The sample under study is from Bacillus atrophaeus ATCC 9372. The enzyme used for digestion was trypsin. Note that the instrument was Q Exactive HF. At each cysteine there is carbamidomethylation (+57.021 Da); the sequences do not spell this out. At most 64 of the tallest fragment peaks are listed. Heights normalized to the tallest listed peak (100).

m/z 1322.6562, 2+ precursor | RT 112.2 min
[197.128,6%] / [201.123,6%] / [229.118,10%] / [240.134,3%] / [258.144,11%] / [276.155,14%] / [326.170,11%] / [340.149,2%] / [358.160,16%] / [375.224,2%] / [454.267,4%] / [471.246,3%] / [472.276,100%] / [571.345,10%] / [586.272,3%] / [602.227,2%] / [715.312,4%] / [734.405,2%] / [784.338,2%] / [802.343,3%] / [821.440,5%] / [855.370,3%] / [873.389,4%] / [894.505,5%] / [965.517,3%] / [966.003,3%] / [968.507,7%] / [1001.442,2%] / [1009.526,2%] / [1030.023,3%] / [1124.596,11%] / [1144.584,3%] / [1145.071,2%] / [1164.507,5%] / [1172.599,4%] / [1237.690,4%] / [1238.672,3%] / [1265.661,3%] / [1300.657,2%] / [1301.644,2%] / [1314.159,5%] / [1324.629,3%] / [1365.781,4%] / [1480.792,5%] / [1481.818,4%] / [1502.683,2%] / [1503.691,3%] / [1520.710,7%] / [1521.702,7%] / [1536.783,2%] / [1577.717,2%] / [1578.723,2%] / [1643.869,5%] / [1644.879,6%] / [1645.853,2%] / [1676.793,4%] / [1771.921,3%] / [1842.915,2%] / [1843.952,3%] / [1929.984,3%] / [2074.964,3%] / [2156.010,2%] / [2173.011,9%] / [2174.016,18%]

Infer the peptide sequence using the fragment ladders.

In neutral form, the 2+ precursor at m/z 1322.6562 has a mass of 2643.298 Da.

y-ion ladder, read starting at the C-terminus, from H2O plus a proton (19.018):
y2 276.155: +257.137 = tentatively E + K, or R + T, order unknown
y3 375.224: +99.069 = V
y4 472.276: +97.052 = P
y5 571.345: +99.069 = V
y6 734.405: +163.060 = Y
y7 821.440: +87.035 = S
y8 968.507: +147.067 = F
y ion 1124.596: +156.089 = tentatively R, or G + V, order unknown
y ion 1237.690: +113.094 = L/I
y ion 1365.781: +128.091 = K
y ion 1480.792: +115.011 = D
y ion 1643.869: +163.077 = Y
y ion 1771.921: +128.052 = Q
y ion 1929.984: +158.063 = tentatively A + S, or G + T, order unknown
From: last y ion; to: whole peptide (MH+); difference: 714.32 = unidentified residues

b-ion ladder, read starting at the N-terminus, from a single proton (1.007):
b2 229.118: +228.111 = tentatively D + L/I, or E + V, or M + P, order unknown
b3 358.160: +129.042 = E
b4 471.246: +113.086 = L/I
b5 586.272: +115.026 = D
b6 715.312: +129.040 = E
b7 802.343: +87.031 = S
b8 873.389: +71.046 = A
b9 1001.442: +128.053 = Q
b10 1164.507: +163.065 = Y
b ion 1520.710: +356.203 = unidentified residues
b ion 1577.717: +57.007 = G
b ion 1676.793: +99.076 = V
b ion 2173.011: +496.218 = unidentified residues

These singly charged ions give only part of the sequence: {228.111}ELDESAQYDKLGVFSYVPV{257.137}. L stands for leucine or isoleucine, which have the same mass.

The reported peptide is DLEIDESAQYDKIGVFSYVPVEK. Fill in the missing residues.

DL weighs 228.111, for the gap of 228.111.
EK weighs 257.138, for the gap of 257.137.
Total: 2643.296 Da calculated, 2643.298 Da from the precursor.

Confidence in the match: 99%
Ion assignments:
ion	m/z
y2	276.155
y3	375.224
y4	472.276
y5	571.345
y6	734.405
y7	821.440
y8	968.507
y10	1124.596
y11	1237.690
y12	1365.781
y13	1480.792
y14	1643.869
y15	1771.921
y17	1929.984
y18^2	1030.023
b2	229.118
b3	358.160
b4	471.246
b5	586.272
b6	715.312
b7	802.343
b8	873.389
b9	1001.442
b10	1164.507
b13	1520.710
b14	1577.717
b15	1676.793
b19	2173.011
y2-18	258.144
y4-18	454.267
b3-18	340.149
b7-18	784.338
b8-18	855.370
b13-18	1502.683
b13-17	1503.691
b19-17	2156.010
a2	201.123
precursor-17^2	1314.159
internal-VP	197.128
internal-PVE	326.170
b13 13C	1521.702
b14 13C	1578.723
y14 13C	1644.879
b19 13C	2174.016